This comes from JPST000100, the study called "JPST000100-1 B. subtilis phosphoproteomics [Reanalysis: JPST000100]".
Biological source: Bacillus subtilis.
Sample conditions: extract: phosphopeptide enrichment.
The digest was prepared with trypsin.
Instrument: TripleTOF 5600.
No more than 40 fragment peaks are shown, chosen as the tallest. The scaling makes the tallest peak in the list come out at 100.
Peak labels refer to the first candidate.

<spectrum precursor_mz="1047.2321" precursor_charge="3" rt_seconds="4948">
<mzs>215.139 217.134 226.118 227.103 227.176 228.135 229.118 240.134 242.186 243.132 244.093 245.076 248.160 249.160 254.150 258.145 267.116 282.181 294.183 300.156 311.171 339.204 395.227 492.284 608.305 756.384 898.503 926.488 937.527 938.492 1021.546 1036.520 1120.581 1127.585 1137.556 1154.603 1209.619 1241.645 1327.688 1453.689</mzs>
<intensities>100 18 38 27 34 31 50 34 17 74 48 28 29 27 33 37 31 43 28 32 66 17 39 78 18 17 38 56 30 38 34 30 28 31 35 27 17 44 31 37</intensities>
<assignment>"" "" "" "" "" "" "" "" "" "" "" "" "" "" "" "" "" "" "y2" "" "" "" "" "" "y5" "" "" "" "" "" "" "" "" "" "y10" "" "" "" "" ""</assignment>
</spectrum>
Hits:
1. VPVPNVSLVDLVVDLKTDVTAEEVNEAFK (weak)
Neutral mass: 3138.674 Da